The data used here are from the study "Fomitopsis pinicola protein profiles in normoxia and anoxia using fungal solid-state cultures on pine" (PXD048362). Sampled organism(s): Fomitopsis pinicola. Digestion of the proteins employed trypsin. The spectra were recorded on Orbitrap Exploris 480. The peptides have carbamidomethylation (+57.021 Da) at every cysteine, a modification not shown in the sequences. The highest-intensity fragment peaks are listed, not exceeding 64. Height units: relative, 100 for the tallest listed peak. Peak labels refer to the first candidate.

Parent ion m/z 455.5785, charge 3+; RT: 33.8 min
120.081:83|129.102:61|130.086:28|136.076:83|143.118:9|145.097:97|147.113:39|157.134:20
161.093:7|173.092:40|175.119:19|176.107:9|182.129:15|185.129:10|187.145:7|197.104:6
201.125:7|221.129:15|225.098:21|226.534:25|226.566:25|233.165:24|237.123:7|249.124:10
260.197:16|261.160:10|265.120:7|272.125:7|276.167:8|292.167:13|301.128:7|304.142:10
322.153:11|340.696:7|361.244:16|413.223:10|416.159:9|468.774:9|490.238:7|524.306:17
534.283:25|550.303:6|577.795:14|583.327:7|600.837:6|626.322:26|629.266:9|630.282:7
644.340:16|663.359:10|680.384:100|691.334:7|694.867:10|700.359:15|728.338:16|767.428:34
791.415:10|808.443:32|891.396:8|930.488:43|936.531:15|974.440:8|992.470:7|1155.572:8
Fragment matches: 147.113 y1 +K, 260.197 y2 +I, 361.244 y3 +T, 524.306 y4 +Y, 340.696 y6++ +GV, 767.428 y7 +S, 930.488 y8 +Y, 534.283 y9++ +H, 577.795 y10++ +S, 626.322 y11++ +P, 129.102 y1-H2O, 130.086 y1-NH3, 304.142 PSH-H2O internal, 322.153 PSH internal, 629.266 PSHYSG internal, 136.076 immonium Y
Interpretation: LPSHYSGVYTIK (firm, 99%)
Mods: none
Calculated mass: 1363.7136 Da
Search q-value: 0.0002
Protein match: amidase (FOMPIDRAFT_1135903, S8F3P8)